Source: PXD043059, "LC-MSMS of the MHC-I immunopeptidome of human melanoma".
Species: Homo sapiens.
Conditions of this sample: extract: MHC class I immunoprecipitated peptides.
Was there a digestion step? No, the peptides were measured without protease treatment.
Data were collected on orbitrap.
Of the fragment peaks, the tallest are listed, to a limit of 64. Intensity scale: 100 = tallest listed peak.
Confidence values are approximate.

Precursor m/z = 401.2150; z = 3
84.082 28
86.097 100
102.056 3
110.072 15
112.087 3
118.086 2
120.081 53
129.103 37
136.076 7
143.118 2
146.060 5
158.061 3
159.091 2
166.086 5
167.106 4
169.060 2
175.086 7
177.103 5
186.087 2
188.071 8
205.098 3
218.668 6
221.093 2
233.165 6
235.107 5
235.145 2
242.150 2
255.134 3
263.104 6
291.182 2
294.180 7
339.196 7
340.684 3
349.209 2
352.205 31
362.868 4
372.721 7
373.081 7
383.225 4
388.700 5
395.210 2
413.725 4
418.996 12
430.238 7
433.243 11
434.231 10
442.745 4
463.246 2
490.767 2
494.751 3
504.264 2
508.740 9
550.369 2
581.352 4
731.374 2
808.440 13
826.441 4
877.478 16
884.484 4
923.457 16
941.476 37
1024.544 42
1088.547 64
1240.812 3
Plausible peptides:
1. IFDEM[+15.9949]KKKF [firm, 99%]
PTMs: oxidation on M5; Monoisotopic mass: 1200.6213 Da; Precursor mass error: +1.6 ppm; Intensity explained: 61%; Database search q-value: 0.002; Neutral mass: 1200.623 Da; Order not shown by the fragments: none
Interpreted peaks:
84.082 immonium K-NH3
86.097 immonium L/I
102.056 immonium E
120.081 immonium F
166.086 y1
233.165 a2
235.107 int. FD-CO
263.104 int. FD
294.180 y2
349.209 y5++
395.210 prec-H2O+++
413.725 y6++
550.369 y4
808.440 y6-H2O
826.441 y6
877.478 y7-CH4SO
923.457 y7-H2O
941.476 y7
1024.544 y8-CH4SO
1088.547 y8